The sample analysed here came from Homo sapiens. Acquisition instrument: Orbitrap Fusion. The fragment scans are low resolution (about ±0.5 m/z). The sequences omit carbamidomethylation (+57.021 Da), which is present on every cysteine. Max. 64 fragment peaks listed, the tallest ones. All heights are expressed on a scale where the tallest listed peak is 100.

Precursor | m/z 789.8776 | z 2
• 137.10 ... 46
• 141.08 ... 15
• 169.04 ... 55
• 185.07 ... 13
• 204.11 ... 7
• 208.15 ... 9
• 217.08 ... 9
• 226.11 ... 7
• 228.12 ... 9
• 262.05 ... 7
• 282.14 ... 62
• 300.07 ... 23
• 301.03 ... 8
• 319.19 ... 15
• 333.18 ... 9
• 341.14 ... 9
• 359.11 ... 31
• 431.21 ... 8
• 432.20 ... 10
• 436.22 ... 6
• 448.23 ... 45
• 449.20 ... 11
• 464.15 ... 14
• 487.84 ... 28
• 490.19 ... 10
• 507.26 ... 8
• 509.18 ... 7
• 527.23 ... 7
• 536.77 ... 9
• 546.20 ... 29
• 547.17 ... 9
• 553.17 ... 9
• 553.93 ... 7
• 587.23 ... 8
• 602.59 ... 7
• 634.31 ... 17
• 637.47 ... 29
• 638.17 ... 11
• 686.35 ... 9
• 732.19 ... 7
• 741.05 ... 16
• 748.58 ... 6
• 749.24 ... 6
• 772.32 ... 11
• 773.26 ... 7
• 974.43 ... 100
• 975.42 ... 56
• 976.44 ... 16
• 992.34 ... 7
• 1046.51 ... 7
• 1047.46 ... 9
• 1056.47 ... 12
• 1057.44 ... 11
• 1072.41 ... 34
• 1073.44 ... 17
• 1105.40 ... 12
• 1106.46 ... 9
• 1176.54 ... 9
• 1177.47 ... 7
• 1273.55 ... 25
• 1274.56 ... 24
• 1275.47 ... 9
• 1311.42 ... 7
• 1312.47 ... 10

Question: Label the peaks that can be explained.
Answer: 185.07 (y1 +R(+10.01)), 282.14 (y2 +P), 546.20 (y4 +PS(+79.97)), 975.42 (y8), 1072.41 (y9 +P), 536.77 (y9^2), 1274.56 (y11 +AM), 686.35 (y12^2 +P), 208.15 (b2 +AK(+8.01)), 507.26 (b5 +PAM), 431.21 (y3-H2O), 432.20 (y3-NH3), 448.23 (y4-H3PO4), 634.31 (y6-H3PO4), 749.24 (y7-H3PO4), 974.43 (y9-H3PO4), 487.84 (y9-H3PO4^2), 1105.40 (y10-H3PO4), 1176.54 (y11-H3PO4), 1273.55 (y12-H3PO4), 359.11 (b4-NH3), 490.19 (b5-NH3), 587.23 (b6-NH3), 741.05 (p-H3PO4^2), 547.17 (y4 isotope), 976.44 (y8 isotope), 1073.44 (y9 isotope), 1106.46 (y10-H3PO4 isotope), 1177.47 (y11-H3PO4 isotope), 1275.47 (y11 isotope)

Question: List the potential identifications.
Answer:
1. AK(+8.01)PAMPQDSVPS(+79.97)PR(+10.01) | 98%

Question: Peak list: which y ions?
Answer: y1, y2, y4, y8, y9, y11 and y12.

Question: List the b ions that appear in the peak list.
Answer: b2 and b5.

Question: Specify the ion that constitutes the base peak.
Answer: The m/z 974.43 peak is y9-H3PO4, meaning the last 9 residues (PQDSVPSPR), charge 1+ after loss of phosphoric acid.